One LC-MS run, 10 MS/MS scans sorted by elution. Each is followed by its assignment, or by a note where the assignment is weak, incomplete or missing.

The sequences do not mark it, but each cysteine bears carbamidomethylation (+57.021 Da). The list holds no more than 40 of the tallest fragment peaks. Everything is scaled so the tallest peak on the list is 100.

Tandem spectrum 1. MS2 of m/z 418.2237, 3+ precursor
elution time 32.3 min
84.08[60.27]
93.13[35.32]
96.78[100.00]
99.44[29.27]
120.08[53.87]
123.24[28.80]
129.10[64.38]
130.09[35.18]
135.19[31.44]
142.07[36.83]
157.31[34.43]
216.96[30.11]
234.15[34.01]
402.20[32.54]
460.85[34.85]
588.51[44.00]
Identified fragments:
  84.08 Imm-K-NH3
  120.08 Imm-F
  129.10 y(1)-H2O
  130.09 y(1)-NH3
  234.15 y(2)
Potential peptides:
1) KSRWWFAGSK [tentative, 60%]
Measured neutral mass: 1251.649 Da

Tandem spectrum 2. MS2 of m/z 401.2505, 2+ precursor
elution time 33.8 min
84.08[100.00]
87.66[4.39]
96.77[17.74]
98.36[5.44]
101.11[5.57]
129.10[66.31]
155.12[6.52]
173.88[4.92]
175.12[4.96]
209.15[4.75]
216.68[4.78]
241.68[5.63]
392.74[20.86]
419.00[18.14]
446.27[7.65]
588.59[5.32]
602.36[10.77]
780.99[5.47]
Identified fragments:
  84.08 Imm-K-NH3
  101.11 a(1)
  175.12 y(1)
  392.74 precursor-NH3++
  446.27 y(4)
  602.36 y(6)
Potential peptides:
1) KAGVASLR [leaning, 80%]
Measured neutral mass: 800.486 Da

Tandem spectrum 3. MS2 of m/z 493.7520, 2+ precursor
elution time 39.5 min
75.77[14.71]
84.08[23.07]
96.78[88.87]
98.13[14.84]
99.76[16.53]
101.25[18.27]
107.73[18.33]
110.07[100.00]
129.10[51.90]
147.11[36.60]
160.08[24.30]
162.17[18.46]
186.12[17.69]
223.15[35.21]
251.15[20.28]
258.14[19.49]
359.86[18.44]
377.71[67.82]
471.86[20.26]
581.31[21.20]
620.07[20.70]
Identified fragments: no assignments
Potential peptides: unknown
Measured neutral mass: 985.489 Da

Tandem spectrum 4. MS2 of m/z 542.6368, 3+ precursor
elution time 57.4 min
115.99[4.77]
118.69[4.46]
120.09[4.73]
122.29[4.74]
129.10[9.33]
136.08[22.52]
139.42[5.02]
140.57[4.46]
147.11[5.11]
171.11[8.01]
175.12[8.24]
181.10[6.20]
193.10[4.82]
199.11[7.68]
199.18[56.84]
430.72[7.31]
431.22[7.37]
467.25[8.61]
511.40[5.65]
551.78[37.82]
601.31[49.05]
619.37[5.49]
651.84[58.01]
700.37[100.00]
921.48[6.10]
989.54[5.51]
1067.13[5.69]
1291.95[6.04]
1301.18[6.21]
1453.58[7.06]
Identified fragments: no assignments
Potential peptides: unknown
Measured neutral mass: 1624.889 Da

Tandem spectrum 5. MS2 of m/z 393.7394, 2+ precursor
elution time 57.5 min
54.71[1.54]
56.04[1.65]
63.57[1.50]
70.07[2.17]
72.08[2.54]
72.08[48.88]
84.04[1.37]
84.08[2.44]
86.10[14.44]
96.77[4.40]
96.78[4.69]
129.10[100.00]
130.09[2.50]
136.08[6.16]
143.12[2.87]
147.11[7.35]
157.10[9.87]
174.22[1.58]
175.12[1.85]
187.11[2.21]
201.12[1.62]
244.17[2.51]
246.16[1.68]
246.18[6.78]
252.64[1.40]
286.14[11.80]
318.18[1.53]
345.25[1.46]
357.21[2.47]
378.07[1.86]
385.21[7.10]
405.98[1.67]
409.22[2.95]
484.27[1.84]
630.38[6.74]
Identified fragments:
  72.08 Imm-V
  84.08 Imm-K-NH3
  86.10 Imm-L/I
  129.10 a(2)
  130.09 y(1)-NH3
  147.11 y(1)
  157.10 b(2)
  246.18 y(2)
  286.14 int(GLD)
  345.25 y(3)
  385.21 int(VGLD)
  630.38 y(6)
Potential peptides:
1) GVGLDVVK [tentative, 50%]
Measured neutral mass: 785.464 Da

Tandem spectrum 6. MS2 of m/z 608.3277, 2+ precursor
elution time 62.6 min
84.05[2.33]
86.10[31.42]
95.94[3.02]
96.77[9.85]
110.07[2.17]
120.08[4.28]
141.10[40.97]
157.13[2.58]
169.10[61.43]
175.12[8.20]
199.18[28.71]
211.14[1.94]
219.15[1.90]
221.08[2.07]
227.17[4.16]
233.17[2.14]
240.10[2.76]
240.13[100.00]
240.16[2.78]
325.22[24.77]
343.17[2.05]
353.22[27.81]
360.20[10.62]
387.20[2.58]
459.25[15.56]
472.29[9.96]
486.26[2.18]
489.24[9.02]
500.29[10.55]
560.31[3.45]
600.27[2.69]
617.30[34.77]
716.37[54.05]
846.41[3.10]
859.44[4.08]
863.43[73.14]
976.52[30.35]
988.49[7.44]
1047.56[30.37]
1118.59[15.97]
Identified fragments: no assignments
Potential peptides: unassigned
Measured neutral mass: 1214.641 Da

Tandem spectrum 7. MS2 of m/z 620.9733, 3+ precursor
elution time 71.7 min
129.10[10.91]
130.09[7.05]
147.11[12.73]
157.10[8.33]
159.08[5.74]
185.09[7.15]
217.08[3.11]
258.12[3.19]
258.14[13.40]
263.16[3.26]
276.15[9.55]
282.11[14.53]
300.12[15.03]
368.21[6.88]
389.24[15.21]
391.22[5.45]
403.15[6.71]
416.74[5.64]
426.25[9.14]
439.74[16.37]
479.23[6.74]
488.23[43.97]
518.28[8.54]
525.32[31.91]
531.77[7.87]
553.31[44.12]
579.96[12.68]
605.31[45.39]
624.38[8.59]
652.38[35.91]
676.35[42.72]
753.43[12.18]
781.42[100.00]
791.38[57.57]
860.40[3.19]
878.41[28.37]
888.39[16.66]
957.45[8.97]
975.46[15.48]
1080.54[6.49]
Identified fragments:
  129.10 y(1)-H2O
  130.09 y(1)-NH3
  147.11 y(1)
  258.14 y(2)-H2O
  276.15 y(2)
  389.24 y(3)
  518.28 y(4)
  605.31 y(5)
  860.40 b(8)-H2O
  878.41 b(8)
  1080.54 y(9)
Potential peptides:
1) [-17.0265]-QYTYGKGPKYSSELEK [fairly confident, 90%]
Monoisotopic mass: 1859.8941 Da | Precursor error: +2.1 ppm | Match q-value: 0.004 | Measured neutral mass: 1859.898 Da | Order not shown by the fragments: Q1-G7, K9-S11

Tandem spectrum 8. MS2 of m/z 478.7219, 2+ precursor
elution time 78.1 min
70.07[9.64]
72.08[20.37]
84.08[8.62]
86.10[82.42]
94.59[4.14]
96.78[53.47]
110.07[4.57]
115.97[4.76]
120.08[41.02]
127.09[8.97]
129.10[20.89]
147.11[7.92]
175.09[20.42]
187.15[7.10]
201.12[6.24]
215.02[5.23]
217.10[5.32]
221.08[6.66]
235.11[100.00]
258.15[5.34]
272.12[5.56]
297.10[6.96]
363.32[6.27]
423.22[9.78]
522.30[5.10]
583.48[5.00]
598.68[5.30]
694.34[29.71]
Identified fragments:
  72.08 Imm-V
  84.08 Imm-K-NH3
  120.08 Imm-F
  129.10 y(1)-H2O
  147.11 y(1)
  235.11 a(2)
  258.15 y(2)-H2O
  272.12 int(GDV)
  423.22 y(3)
  522.30 y(4)
  694.34 y(6)
Potential peptides:
1) DFGDVFEK [leaning, 80%]
Measured neutral mass: 955.429 Da

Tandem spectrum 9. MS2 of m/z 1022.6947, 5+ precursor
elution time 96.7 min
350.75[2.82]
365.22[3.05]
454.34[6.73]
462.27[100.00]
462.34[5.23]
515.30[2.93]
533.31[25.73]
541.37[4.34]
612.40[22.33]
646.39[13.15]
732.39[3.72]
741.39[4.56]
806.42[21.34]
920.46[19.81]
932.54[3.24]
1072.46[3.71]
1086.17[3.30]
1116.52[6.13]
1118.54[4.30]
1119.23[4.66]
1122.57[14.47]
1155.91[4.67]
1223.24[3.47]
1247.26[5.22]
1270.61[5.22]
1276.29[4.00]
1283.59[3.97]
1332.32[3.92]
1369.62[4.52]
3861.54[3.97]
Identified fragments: no assignments
Potential peptides: unknown
Measured neutral mass: 5108.437 Da

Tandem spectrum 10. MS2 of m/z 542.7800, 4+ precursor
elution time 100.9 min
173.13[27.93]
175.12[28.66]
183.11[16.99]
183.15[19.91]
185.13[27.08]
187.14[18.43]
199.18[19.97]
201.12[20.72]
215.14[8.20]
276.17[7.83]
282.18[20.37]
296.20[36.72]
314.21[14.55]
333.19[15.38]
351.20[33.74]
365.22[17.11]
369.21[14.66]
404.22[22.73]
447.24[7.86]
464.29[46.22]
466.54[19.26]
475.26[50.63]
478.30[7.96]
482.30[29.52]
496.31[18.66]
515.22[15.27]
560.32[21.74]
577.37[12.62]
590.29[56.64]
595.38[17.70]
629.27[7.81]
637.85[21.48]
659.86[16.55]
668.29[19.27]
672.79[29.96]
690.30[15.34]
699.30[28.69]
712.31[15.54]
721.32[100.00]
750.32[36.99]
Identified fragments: no assignments
Potential peptides: no confident match
Measured neutral mass: 2167.091 Da

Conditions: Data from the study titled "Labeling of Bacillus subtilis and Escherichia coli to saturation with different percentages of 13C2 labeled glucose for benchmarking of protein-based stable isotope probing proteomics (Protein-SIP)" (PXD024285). Species listed for the study: Escherichia coli and Bacillus subtilis subsp. subtilis 6051-HGW. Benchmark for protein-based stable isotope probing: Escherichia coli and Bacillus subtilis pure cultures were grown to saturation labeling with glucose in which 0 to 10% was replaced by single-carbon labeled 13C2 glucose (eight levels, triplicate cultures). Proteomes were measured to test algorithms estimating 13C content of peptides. Recorded for this sample: strain: ATCC 6051; material: cells; medium: Bacillus minimal medium with glucose; treatment: glucose-2-13C labeling; dose: 0% 13C2 glucose (natural abundance). Digestion of the proteins employed trypsin. Instrument and fragmentation method: Q Exactive Plus, HCD.